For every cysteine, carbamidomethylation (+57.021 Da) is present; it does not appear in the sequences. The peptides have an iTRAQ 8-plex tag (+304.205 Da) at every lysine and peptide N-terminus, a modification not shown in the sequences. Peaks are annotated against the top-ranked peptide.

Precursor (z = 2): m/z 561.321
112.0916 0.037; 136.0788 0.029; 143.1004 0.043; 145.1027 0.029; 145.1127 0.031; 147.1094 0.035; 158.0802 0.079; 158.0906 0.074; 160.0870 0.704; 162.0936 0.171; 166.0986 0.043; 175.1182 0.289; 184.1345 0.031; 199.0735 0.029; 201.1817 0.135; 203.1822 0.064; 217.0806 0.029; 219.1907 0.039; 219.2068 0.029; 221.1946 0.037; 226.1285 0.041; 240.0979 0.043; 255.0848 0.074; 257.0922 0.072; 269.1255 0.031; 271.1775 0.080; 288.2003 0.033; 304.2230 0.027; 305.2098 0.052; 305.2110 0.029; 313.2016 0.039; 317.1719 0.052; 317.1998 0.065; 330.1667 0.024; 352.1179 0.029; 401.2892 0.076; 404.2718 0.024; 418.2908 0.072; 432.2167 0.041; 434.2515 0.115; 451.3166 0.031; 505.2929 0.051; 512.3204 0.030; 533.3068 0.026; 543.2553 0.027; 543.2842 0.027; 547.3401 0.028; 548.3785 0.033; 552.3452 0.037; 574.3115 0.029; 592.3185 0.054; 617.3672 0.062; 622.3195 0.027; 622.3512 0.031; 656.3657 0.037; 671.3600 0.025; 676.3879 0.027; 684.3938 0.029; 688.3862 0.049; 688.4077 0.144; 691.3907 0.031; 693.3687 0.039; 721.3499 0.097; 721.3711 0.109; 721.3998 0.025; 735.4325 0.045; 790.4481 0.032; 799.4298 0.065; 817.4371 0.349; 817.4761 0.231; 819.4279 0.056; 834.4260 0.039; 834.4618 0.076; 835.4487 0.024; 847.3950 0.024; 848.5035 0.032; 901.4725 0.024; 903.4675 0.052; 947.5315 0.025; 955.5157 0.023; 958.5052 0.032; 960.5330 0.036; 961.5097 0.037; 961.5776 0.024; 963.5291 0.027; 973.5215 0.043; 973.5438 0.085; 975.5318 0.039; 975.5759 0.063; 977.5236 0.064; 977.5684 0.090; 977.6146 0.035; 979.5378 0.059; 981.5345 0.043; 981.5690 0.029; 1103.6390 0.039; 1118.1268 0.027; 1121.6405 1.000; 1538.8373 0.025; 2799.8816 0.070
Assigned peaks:
- 175.1182: y1 +R
- 288.2003: y2 +L
- 401.2892: y3 +L
- 617.3672: y5 +SE
- 688.4077: y6 +A
- 434.2515: b1 +E
- 505.2929: b2 +A
- 592.3185: b3 +S
- 721.3711: b4 +E
- 834.4618: b5 +L
- 947.5315: b6 +L
- 158.0906: y1-NH3
- 271.1775: y2-NH3
- 512.3204: y4-H2O
- 671.3600: y6-NH3
- 574.3115: b3-H2O
- 693.3687: a4
- 1121.6405: p
- 305.2110: cleaved tag
Candidate: EASELLR (99%)
Theoretical neutral mass: 1120.6395 Da
Backbone bonds with an ion: 6 of 6
Protein match: Unconventional myosin-Ic (Myo1c, Q9WTI7)
Location: 842-848
Measured neutral mass: 1120.627 Da
Order not fixed by the main ion series: none

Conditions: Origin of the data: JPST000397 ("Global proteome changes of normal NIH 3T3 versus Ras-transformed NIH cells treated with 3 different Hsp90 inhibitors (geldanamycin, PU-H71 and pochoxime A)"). The material is from Mus musculus. The sample: material: cultured fibroblast cells; time: 24 h treatment; medium: DMEM with 10% fetal bovine serum; mixed in run: normal NIH-3T3 and Ras-transformed NIH-3T3 cells treated with vehicle (DMSO), geldanamycin, PU-H71 or pochoxime A. Proteins were digested with trypsin. Acquired on TripleTOF 5600.